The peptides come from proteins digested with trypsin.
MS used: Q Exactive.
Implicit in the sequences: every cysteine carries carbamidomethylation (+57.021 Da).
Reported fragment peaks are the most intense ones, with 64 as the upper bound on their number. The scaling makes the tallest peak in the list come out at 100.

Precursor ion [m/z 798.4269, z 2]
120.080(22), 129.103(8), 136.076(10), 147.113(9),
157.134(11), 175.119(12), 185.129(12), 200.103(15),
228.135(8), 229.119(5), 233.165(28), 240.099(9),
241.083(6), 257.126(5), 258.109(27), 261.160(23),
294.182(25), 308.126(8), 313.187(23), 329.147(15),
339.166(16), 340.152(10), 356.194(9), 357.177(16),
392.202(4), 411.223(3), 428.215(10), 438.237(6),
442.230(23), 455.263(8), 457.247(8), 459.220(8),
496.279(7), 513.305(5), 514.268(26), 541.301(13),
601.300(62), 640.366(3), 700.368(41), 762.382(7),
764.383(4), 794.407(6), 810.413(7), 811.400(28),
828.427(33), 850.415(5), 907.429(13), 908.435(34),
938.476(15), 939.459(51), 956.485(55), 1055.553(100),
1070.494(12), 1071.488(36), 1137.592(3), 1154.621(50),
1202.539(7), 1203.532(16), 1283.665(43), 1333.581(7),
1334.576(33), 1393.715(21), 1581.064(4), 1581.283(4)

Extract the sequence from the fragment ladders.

The precursor sits at m/z 798.4269 with charge 2+, so the neutral mass is 1594.839 Da.

y ladder from the C-terminus, baseline water + proton = 19.018:
y1 147.113: +128.095 = K
y2 294.182: +147.069 = F
y3 457.247: +163.065 = Y
y4 514.268: +57.021 = G
y5 601.300: +87.032 = S
y6 700.368: +99.068 = V
y7 828.427: +128.059 = Q
y8 956.485: +128.058 = Q
y9 1055.553: +99.068 = V
y10 1154.621: +99.068 = V
y11 1283.665: +129.044 = E
Intact peptide (MH+) less the final y ion: 312.18 = an unresolved gap

b ions in order from the N-terminus, measured from a proton (1.007):
b2 185.129: +184.122 = possibly A + L/I
b3 313.187: +128.058 = Q
b4 442.230: +129.043 = E
b5 541.301: +99.071 = V
b6 640.366: +99.065 = V

The steps fix [184.122 Da]QEVVQQVSGYFK, where a mass stands for residues that they leave open.

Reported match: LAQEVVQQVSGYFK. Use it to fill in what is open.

184.122 = LA (calculated 184.121)
Total: 1594.836 Da calculated, 1594.839 Da from the precursor.

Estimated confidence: very high, 99%
Peak annotations: y1 +K at 147.11, y2 +F at 294.18, y3 +Y at 457.25, y4 +G at 514.27, y5 +S at 601.30, y6 +V at 700.37, y7 +Q at 828.43, y8 +Q at 956.49, y9 +V at 1055.55, y10 +V at 1154.62, y11 +E at 1283.67, b2 +LA at 185.13, b3 +Q at 313.19, b4 +E at 442.23, b5 +V at 541.30, b6 +V at 640.37, y1-H2O at 129.10, y7-H2O at 810.41, y7-NH3 at 811.40, y8-H2O at 938.48, y8-NH3 at 939.46, y10-NH3 at 1137.59, y12-H2O at 1393.72, a2 at 157.13, a5 at 513.31, int. AQ at 200.10, int. VQ at 228.14, int. EV at 229.12, int. QE-H2O at 240.10, int. QQ at 257.13, int. QE at 258.11, int. SGY at 308.13, int. AQE at 329.15, int. QEV-H2O at 339.17, int. VQQ at 356.19, int. QEV at 357.18, int. AQEV at 428.22, int. VVQQ at 455.26, immonium F at 120.08, immonium Y at 136.08
Apparently also in the isolation window: FIMMYGSTAMGIDR, 2+, precursor 796.87. Ions: y1 at 175.12, b2 at 261.16, b3 at 392.20, y8 at 850.42, y9 at 907.43, y10 at 1070.49